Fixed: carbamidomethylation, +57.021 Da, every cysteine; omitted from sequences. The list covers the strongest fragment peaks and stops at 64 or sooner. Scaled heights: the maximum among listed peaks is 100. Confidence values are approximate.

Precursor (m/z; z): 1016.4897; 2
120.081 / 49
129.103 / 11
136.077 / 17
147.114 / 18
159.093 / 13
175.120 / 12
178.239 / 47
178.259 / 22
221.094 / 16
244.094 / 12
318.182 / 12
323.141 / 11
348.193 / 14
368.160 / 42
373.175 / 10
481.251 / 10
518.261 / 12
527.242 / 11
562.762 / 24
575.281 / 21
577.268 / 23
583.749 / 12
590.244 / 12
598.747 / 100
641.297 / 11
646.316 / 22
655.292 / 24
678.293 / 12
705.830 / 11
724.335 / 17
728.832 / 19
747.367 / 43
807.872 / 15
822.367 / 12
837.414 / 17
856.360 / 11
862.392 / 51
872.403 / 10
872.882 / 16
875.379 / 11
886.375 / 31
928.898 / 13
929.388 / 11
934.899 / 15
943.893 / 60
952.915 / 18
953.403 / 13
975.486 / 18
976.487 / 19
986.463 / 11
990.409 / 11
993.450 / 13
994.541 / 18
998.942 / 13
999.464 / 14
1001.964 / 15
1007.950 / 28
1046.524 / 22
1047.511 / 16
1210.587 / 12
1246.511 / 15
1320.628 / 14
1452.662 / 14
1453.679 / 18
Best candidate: YGFLVDQYALN(deam)TAGGGAGEK
ID confidence: 99%
Alternatives: none in contention
Precursor error: +3.1 ppm; Explained intensity: 34%; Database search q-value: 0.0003; Observed mass: 2030.965 Da; Residues whose order the peaks leave open: Y1-G2, D6-Y8, G15-E19
Ion assignments: 120.081 immonium F | 129.103 y1-H2O | 136.077 immonium Y | 147.114 y1 | 221.094 b2 | 318.182 int. GFL | 348.193 int. YAL | 368.160 b3 | 481.251 b4 | 518.261 y6 | 575.281 y7 | 646.316 y8 | 747.367 y9 | 862.392 y10 | 975.486 y11 | 976.487 y11 isotope | 986.463 b8 | 1046.524 y12 | 1320.628 y14-NH3 | 1452.662 y15

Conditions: Material from Moorella thermoacetica ATCC 39073 was analysed. Sample conditions: strain: ATCC 39073. The digest was prepared with trypsin. Fragmentation was carried out by HCD, with Orbitrap Fusion Lumos as the instrument.